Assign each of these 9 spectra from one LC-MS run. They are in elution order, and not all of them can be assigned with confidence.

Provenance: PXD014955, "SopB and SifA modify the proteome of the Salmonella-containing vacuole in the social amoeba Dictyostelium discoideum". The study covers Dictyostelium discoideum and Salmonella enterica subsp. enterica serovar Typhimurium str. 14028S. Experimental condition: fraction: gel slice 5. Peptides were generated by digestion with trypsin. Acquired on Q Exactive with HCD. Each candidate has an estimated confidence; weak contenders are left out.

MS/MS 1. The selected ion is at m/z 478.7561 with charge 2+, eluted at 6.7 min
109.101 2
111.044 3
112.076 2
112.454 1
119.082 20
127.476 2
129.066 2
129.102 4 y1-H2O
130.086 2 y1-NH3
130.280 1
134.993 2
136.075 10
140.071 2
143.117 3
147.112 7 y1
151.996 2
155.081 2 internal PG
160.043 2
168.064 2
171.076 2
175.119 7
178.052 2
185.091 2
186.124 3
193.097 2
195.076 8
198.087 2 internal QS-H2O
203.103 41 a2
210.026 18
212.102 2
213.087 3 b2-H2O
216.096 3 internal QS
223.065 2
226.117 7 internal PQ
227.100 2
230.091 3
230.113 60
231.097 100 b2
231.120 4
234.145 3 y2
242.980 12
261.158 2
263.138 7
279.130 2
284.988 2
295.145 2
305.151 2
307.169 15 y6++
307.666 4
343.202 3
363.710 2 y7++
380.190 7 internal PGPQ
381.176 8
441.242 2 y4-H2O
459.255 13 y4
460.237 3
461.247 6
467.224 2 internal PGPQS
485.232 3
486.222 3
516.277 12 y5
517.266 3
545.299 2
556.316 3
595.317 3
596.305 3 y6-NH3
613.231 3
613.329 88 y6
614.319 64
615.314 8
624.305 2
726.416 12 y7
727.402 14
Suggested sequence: TQ(deam)IPGPQSK [very likely, 85%] / TQIPGPQSK selected as M+1 [long shot, 10%]

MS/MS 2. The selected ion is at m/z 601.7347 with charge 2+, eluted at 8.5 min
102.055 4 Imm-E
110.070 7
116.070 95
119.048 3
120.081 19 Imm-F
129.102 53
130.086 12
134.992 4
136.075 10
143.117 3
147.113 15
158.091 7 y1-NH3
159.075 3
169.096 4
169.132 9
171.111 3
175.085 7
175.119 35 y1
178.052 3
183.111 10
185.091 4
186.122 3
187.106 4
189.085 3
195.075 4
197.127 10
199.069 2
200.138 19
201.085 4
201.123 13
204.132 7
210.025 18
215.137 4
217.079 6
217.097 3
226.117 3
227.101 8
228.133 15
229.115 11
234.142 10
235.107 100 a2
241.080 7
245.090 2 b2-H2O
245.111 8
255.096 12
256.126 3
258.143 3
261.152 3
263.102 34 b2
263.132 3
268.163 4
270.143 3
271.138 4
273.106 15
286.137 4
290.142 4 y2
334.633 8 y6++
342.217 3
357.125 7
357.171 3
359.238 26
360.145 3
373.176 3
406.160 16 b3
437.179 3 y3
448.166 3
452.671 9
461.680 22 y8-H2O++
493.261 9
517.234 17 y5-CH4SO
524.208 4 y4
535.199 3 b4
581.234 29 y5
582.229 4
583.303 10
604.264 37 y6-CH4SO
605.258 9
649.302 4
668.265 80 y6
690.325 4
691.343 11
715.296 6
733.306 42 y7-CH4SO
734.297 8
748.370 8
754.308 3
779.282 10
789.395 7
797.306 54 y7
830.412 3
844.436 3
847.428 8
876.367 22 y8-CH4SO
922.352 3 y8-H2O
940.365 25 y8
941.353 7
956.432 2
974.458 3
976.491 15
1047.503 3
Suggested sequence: DFE(me)ESGSM(ox)DR [very likely, 90%]

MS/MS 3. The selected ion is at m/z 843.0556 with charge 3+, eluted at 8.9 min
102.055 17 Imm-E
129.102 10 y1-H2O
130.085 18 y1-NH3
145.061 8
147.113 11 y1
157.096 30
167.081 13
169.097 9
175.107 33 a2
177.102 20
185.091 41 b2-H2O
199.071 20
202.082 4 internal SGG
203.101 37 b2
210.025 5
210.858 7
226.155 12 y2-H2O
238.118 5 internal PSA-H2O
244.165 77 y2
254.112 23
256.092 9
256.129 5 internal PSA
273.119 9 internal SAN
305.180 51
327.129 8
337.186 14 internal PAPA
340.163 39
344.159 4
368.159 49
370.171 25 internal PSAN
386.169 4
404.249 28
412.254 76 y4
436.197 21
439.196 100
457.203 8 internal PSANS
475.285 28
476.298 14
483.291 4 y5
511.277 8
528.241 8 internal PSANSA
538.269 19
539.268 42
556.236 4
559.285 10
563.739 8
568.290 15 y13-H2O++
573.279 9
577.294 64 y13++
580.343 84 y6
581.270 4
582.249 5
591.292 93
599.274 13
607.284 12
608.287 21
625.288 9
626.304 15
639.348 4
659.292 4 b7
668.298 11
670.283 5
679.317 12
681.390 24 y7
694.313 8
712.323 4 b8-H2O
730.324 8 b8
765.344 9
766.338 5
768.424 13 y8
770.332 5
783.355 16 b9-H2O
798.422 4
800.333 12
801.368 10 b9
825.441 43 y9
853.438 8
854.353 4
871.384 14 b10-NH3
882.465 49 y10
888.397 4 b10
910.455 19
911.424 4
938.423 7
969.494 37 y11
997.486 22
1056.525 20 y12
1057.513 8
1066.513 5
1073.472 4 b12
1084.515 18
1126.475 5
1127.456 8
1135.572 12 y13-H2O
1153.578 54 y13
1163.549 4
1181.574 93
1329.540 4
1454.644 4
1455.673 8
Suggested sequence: TTPSANSAASNAGS(fo)EPSSGGSTPAPAPK [toss-up, 40%] / TTPSANSAASNAGSEPS(fo)SGGSTPAPAPK [long shot, 20%] / TTPSANSAASNAGSEPSS(fo)GGSTPAPAPK [long shot, 15%] / TTPSANSAAS(fo)NAGSEPSSGGSTPAPAPK [long shot, 10%] / another sequence or form [long shot, 15%]

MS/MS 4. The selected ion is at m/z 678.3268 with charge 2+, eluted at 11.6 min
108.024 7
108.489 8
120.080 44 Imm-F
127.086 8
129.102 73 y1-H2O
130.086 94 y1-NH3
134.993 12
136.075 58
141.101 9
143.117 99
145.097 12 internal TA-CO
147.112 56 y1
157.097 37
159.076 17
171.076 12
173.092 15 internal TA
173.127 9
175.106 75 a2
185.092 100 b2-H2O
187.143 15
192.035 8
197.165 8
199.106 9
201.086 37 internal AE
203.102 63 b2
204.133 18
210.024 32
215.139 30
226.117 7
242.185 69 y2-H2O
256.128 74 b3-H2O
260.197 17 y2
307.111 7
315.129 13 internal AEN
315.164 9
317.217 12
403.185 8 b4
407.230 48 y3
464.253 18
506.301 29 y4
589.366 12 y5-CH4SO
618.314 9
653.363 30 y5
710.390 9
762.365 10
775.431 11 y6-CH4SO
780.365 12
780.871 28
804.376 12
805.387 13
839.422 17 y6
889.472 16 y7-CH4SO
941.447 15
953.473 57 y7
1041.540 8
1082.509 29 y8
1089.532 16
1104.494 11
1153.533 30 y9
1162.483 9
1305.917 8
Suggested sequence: TTAENE(cam)FVM(ox)LK [likely, 75%] / another sequence or form [long shot, 25%]

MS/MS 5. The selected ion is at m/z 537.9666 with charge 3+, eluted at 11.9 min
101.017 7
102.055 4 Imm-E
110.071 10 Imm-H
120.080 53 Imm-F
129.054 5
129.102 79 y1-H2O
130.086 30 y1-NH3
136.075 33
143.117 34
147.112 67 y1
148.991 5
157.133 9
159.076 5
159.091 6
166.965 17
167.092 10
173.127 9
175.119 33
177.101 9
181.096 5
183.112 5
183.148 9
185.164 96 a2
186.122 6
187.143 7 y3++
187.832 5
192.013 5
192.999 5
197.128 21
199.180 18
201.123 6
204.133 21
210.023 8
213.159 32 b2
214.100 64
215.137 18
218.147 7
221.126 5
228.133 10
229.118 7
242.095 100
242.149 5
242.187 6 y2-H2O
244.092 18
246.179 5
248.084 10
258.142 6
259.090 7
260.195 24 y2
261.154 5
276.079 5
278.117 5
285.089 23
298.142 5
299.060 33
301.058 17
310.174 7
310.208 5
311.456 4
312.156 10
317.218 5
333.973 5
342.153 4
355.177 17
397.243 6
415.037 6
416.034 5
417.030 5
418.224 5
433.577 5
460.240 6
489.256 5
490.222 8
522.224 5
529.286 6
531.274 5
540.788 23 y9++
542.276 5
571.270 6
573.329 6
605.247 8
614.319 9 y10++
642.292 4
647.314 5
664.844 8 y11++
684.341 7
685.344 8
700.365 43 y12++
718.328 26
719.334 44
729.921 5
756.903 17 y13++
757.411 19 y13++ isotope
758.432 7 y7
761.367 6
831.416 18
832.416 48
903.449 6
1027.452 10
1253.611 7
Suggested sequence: VLATFH(cam)QANAELLK [likely, 70%] / another sequence or form [long shot, 30%]

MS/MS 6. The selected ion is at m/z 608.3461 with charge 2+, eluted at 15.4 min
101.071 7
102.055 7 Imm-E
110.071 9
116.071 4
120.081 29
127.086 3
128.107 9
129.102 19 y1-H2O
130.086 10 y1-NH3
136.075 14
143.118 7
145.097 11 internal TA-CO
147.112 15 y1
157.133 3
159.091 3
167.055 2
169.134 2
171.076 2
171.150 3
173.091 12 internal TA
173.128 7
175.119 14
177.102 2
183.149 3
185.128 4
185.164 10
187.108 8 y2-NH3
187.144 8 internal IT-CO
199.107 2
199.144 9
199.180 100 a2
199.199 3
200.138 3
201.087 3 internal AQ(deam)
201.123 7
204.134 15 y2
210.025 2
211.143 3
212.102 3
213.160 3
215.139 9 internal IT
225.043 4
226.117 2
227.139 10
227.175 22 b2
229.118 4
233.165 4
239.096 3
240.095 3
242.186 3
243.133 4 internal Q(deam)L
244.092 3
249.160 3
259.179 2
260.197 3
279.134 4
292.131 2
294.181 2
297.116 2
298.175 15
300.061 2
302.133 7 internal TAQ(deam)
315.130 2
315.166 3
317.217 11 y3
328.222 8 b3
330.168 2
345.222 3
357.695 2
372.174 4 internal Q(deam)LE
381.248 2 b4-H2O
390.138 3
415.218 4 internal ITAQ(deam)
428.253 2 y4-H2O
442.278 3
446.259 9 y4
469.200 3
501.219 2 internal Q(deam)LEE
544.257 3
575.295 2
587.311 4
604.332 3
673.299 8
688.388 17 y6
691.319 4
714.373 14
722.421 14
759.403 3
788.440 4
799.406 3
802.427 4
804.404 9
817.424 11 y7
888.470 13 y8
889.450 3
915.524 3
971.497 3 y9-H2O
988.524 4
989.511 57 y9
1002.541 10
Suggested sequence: LITAQ(deam)LEELGK [near certain, 99%]

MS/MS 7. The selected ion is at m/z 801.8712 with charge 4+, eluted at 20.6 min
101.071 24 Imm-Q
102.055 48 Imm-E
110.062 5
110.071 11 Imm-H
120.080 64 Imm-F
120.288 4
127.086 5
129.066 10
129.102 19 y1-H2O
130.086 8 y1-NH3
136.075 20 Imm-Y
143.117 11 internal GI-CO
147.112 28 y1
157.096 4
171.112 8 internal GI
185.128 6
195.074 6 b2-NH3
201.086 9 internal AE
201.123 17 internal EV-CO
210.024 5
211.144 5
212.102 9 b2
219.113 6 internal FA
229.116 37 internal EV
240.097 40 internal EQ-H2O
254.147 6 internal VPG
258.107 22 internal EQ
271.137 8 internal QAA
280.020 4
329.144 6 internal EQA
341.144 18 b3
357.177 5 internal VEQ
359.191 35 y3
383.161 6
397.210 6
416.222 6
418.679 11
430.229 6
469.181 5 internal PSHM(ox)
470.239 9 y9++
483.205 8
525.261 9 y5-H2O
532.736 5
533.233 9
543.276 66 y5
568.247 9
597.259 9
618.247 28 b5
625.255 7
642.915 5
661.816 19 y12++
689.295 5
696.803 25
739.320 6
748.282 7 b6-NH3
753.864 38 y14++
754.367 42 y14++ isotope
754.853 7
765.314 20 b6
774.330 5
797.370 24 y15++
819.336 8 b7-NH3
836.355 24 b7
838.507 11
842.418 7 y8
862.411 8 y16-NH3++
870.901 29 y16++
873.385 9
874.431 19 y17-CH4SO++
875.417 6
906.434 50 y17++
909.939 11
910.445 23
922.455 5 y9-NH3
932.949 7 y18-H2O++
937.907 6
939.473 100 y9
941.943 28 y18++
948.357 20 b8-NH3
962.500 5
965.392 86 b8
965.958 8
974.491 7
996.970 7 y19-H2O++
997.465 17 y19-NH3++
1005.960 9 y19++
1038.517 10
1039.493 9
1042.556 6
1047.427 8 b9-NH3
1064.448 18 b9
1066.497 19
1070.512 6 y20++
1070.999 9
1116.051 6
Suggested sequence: NPENYFAEVEQAAFSPSHM(ox)VPGIEPSPDK selected as M+1 [near certain, 98%]

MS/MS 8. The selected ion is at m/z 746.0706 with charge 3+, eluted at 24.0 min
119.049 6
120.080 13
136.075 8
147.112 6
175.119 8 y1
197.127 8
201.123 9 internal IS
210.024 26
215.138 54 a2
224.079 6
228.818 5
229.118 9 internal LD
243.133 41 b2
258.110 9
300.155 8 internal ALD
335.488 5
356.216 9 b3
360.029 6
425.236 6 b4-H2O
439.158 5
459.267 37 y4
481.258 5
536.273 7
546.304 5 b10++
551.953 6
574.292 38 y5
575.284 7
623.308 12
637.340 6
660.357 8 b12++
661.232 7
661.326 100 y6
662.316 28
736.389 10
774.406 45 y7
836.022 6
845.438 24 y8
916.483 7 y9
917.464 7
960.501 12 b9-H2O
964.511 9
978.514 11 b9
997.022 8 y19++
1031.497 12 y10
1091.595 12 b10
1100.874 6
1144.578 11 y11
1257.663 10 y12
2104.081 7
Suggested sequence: EIISALDHVIIDAAISDLNGR selected as M+1 [near certain, 99%]

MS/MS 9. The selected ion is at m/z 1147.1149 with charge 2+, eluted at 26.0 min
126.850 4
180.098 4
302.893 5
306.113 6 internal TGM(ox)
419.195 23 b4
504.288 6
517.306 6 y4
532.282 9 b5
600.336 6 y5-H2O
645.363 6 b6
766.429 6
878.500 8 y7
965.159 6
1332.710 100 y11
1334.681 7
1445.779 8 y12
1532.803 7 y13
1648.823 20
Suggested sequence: ITGM(ox)LLDSLPVEELFTLTQR selected as M+1 [very likely, 90%]